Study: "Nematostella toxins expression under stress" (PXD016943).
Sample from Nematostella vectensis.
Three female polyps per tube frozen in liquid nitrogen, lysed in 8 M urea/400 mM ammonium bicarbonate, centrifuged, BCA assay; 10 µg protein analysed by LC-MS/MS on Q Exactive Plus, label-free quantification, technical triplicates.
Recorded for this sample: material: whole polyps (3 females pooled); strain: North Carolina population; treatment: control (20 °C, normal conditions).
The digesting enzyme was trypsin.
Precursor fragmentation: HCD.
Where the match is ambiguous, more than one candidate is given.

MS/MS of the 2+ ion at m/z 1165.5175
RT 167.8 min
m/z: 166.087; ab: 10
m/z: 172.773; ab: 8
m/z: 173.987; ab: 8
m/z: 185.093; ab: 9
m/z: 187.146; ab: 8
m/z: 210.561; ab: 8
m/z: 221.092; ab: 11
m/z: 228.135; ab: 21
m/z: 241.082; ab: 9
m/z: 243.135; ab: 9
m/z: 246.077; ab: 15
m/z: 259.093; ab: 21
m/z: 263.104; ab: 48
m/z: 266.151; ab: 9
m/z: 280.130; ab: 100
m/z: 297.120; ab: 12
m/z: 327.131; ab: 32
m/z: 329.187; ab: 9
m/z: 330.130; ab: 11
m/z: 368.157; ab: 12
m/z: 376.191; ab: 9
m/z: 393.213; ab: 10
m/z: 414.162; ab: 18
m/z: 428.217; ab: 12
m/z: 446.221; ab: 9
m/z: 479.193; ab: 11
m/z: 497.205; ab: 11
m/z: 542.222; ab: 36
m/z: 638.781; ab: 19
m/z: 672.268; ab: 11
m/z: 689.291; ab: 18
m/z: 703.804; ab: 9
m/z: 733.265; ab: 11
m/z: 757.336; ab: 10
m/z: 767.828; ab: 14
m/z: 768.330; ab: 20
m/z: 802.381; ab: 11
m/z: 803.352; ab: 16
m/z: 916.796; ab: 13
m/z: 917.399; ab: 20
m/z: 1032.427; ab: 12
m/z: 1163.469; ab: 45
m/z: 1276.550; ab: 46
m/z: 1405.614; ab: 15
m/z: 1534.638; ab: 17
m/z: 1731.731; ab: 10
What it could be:
* SPNDQFLDDMIEEASGSTINF	near certain
Formula: C99H148N24O39S | Calculated mass: 2329.0056 Da | Precursor mass error: +6.4 ppm | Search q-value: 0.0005 | Measured neutral mass: 2329.020 Da | Cleavage: one end was not made by the enzyme
Ion assignments: y1+ (166.09), b2+ (185.09), int IN (228.14), int EE-H2O (241.08), int IE (243.14), int EE (259.09), y2-NH3+ (263.10), y2+ (280.13), int PND (327.13), int EEA (330.13), y3-NH3+ (376.19), y3+ (393.21), b4+ (414.16), b5+ (542.22), b6-NH3+ (672.27), b6+ (689.29), b7+ (802.38), b8+ (917.40), b9+ (1032.43), b10+ (1163.47), b11+ (1276.55), b13+ (1534.64), b16-H2O+ (1731.73)